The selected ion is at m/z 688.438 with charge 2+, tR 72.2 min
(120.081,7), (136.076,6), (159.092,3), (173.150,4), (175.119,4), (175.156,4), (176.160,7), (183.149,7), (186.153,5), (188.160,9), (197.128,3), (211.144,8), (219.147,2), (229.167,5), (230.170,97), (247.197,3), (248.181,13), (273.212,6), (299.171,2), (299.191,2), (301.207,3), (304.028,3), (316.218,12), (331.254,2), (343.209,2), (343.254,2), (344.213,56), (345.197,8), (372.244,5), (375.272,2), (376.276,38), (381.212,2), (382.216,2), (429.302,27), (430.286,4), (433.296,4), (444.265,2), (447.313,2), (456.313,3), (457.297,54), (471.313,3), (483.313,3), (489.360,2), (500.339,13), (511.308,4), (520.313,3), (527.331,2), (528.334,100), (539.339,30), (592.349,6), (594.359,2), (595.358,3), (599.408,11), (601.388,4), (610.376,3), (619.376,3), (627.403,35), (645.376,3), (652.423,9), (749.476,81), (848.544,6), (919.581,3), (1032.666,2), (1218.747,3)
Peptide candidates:
1) (+229.16)-NLAVPLYK(+229.16): confident, 99%
Explained intensity: 79% | Bond coverage: 7 of 7 | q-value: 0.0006 | Precursor neutral mass: 1374.861 Da | Termini: one end was not made by the enzyme
Peak annotations: 376.276 y1, 539.339 y2, 652.423 y3, 749.476 y4, 848.544 y5, 919.581 y6, 1032.666 y7, 344.213 b1, 457.297 b2, 528.334 b3, 627.403 b4, 511.308 b3-17, 610.376 b4-17, 316.218 a1, 429.302 a2, 500.339 a3, 599.408 a4, 183.149 int(PL-28), 197.128 int(VP), 211.144 int(PL), 136.076 Imm-Y, 230.170 whole tag

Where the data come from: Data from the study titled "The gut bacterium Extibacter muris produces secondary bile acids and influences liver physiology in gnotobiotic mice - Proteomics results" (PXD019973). Species sampled: Mus musculus. Liver lysed in urea/CHAPS buffer, desalted, TMT-10-plex labelled; nano-UPLC (C18, 150 min gradient) on Q Exactive HF; search against mouse UniProt in ProteomeDiscoverer 2.2. Recorded for this sample: material: liver. Protein cleavage by trypsin. Spectrometer: Q Exactive HF.